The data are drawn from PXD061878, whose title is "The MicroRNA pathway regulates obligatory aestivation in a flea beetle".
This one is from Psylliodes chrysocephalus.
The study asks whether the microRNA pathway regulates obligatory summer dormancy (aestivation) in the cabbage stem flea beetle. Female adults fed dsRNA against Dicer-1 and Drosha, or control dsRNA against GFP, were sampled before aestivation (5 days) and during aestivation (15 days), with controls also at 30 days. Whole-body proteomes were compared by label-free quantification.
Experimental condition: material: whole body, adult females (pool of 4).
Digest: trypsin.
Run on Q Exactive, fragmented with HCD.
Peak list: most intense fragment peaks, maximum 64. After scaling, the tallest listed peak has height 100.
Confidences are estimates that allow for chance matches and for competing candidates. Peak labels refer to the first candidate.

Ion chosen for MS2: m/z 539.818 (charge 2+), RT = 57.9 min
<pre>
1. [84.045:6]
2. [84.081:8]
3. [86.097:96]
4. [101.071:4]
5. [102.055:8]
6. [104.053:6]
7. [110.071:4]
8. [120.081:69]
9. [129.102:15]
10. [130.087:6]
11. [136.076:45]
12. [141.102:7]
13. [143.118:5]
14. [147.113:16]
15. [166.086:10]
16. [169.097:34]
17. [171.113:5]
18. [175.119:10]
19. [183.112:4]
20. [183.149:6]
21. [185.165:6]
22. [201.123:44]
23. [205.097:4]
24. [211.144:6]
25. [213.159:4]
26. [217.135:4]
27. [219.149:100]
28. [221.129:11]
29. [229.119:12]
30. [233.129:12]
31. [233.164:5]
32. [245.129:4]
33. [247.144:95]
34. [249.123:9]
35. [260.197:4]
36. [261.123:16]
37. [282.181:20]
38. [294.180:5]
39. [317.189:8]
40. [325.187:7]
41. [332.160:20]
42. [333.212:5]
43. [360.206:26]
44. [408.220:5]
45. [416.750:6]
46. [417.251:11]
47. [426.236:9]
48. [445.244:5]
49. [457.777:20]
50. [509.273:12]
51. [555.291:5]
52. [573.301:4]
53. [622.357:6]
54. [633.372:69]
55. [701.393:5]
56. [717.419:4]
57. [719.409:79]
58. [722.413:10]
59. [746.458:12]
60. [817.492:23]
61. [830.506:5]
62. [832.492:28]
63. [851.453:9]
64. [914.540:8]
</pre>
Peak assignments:
84.081 → imm(K-NH3)
86.097 → imm(L/I)
120.081 → imm(F)
129.102 → y1-H2O
130.087 → y1-NH3
147.113 → y1
183.149 → internal-IP-CO
185.165 → internal-VI-CO
211.144 → internal-IP
213.159 → internal-VI
219.149 → a2
221.129 → internal-TF-CO
247.144 → b2
249.123 → internal-TF
294.180 → y2
325.187 → internal-PIN
360.206 → y6^2
416.750 → y7^2
426.236 → internal-PINT
509.273 → y4
573.301 → internal-PINTF
622.357 → y5
701.393 → y6-H2O
719.409 → y6
832.492 → y7
914.540 → y8-NH3
Best hit: FVIPINTFK
Certainty: 0.99
Molecular formula: C54H83N11O12; Share of listed intensity explained: 57%; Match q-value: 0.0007; Measured neutral mass: 1077.621 Da; Stretches of unproven order: F1-V2, N6-T7